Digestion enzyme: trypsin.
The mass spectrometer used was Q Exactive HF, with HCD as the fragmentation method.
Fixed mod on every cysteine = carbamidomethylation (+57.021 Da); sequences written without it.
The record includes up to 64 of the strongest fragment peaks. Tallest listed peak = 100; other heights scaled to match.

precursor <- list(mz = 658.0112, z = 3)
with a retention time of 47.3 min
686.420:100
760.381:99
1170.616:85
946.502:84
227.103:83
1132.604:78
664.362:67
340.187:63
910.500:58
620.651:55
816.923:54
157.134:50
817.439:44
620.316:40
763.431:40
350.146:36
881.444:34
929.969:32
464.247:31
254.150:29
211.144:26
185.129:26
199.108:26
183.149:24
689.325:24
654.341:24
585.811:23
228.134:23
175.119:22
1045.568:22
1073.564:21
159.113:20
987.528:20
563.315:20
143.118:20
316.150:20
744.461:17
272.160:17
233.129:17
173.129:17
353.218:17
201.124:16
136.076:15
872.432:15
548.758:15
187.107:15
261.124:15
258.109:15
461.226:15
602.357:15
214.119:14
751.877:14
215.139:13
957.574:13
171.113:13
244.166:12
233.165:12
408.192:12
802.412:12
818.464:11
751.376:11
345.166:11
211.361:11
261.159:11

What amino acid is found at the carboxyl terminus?
R (arginine).

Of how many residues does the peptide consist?
Peptide length = 17 residues.

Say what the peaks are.
y1 +R 175.119, y4 +TTS 464.247, y5 +V 563.315, y6 +T 664.362, y7 +V 763.431, y8 +F 910.500, y9 +Y 1073.564, y10 +P 1170.616, y10 2+ 585.811, y11 2+ +H 654.341, y13 2+ +PD 760.381, y14 2+ +I 816.923, y15 2+ +E 881.444, y16 2+ +P 929.969, y16 3+ 620.316, b2 +LP 211.144, b3 +E 340.187, b7 802.412, y13-H2O 2+ 751.376, y15-H2O 2+ 872.432, a2 183.149, VT-CO internal 173.129, PE-CO internal 199.108, VT internal 201.124, PE internal 227.103, PY-CO internal 233.129, PY internal 261.124, PDH internal 350.146, PYF internal 408.192, PEIPDH internal 689.325, imm. Y 136.076, y16 3+ M+1 620.651, y13-H2O 2+ M+1 751.877

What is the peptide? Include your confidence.
LPEIPDHPYFVTVTTSR - 99%
Looks chimeric with: AISVEMPTTLVR, 2+, precursor 658.87. Ions: b2 185.129, b3 272.160, y6 686.420, y8 946.502, y9 1045.568, y10 1132.604